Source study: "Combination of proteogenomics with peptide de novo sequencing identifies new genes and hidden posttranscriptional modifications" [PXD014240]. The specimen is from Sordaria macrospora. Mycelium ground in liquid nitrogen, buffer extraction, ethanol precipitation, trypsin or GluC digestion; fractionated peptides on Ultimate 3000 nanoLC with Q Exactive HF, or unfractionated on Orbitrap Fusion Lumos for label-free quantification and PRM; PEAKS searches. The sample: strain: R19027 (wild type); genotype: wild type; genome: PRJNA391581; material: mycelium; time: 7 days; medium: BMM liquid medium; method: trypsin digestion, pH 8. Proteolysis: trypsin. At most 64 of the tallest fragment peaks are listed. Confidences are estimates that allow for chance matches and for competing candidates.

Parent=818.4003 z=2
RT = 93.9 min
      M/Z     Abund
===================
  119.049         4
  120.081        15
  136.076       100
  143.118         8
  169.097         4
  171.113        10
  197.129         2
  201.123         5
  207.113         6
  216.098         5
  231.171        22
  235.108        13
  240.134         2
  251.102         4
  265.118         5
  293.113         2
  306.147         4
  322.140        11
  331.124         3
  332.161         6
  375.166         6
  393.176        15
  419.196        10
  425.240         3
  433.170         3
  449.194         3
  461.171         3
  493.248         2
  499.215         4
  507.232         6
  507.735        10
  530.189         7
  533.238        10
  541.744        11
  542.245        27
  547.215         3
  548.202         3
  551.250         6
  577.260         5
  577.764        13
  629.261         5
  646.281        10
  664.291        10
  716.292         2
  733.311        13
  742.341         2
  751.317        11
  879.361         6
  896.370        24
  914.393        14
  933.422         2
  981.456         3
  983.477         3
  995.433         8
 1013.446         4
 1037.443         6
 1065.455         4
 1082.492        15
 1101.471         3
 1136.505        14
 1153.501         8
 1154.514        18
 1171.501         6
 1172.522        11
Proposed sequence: QSDFSVSYVSAYAVL
How sure: 0.99
Modified residues: none
Monoisotopic mass: 1634.7828 Da
Explained intensity: 62%
Backbone bonds with an ion: 7 of 14
Order taken from the database: Q1-S2, F4-V6, S10-A13, V14-L15
Annotation: 120.08 is imm(F), 136.08 is imm(Y), 143.12 is int. AV-28, 171.11 is int. AV, 207.11 is int. FS-28, 216.10 is b2, 231.17 is y2, 235.11 is int. FS, 251.10 is int. SY, 306.15 is int. AYA, 322.14 is int. SAY, 331.12 is b3, 393.18 is int. SAYA, 461.17 is b4-17, 547.22 is b5-18, 548.20 is b5-17, 646.28 is b6-18, 664.29 is b6, 733.31 is b7-18, 751.32 is b7, 896.37 is b8-18, 914.39 is b8, 995.43 is b9-18, 1013.45 is b9, 1082.49 is b10-18, 1153.50 is b11-18, 1154.51 is b11-17